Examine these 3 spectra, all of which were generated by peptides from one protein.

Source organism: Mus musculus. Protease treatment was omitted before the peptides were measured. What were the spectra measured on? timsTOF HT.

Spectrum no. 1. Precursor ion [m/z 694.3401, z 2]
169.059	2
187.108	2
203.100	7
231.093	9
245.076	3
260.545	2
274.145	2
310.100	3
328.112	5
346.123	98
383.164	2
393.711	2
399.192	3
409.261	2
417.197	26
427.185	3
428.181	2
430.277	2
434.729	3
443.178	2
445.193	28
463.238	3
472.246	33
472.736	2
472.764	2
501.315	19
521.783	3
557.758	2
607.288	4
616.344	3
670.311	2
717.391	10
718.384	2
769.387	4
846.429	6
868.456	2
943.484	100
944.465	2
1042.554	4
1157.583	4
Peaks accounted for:
* 430.277 = y4+
* 501.315 = y5+
* 616.344 = y6+
* 717.391 = y7+
* 846.429 = y8+
* 943.484 = y9+
* 472.246 = y9++
* 1042.554 = y10+
* 521.783 = y10++
* 1157.583 = y11+
* 346.123 = b3+
* 445.193 = b4+
* 557.758 = b10++
* 607.288 = b11++
* 463.238 = y9-H2O++
* 328.112 = b3-H2O+
* 427.185 = b4-H2O+
* 203.100 = a2+
* 417.197 = a4+
* 245.076 = int. ED
* 443.178 = int. PETD
* 670.311 = int. PETDAR
Proposed peptide: TEDVPETDARVVG
Match confidence: 99%
Close rivals: -

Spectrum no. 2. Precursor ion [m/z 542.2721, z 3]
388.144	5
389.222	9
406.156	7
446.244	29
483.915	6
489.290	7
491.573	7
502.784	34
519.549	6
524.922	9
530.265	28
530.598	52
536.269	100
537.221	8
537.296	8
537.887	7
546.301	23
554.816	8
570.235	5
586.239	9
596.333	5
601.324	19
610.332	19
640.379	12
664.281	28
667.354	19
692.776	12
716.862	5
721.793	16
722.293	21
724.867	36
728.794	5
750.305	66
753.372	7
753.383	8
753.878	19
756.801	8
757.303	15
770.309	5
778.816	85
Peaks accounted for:
* 406.156 = y4+
* 640.379 = b6+
* 389.222 = b7++
* 446.244 = b8++
* 502.784 = b9++
* 546.301 = b10++
* 610.332 = b11++
* 667.354 = b12++
* 724.867 = b13++
* 753.372 = b14++
* 388.144 = y4-H2O+
* 537.296 = b10-H2O++
* 601.324 = b11-H2O++
* 536.269 = parent-H2O+++
Proposed peptide: RVVVGEHNLSQNDGT
Match confidence: 99%
Close rivals: -

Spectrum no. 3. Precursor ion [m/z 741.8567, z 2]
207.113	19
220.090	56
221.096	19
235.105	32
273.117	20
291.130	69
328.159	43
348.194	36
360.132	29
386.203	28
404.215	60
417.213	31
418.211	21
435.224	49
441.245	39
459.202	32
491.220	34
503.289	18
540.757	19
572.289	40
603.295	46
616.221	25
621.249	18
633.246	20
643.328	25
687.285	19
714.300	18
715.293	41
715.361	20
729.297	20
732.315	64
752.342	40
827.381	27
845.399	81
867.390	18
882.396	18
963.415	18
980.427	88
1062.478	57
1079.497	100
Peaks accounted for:
* 220.090 = y2+
* 291.130 = y3+
* 404.215 = y4+
* 503.289 = y5+
* 235.105 = b2+
* 348.194 = b3+
* 435.224 = b4+
* 752.342 = b6+
* 980.427 = b8+
* 1079.497 = b9+
* 273.117 = y3-H2O+
* 386.203 = y4-H2O+
* 417.213 = b4-H2O+
* 603.295 = b5-H2O+
* 963.415 = b8-NH3+
* 1062.478 = b9-NH3+
* 207.113 = a2+
* 328.159 = int. NNV
* 360.132 = int. MNN
* 441.245 = int. NNVI
* 459.202 = int. MNNV
Proposed peptide: AYISWMNNVIASN
Match confidence: 99%
Close rivals: -

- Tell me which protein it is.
  Chymotrypsin-like elastase family member 1 (Cela1, Q91X79).

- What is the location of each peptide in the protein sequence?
  TEDVPETDARVVG (17-29), RVVVGEHNLSQNDGT (80-94), AYISWMNNVIASN (254-266).

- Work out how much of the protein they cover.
  15% (41 of 266 residues).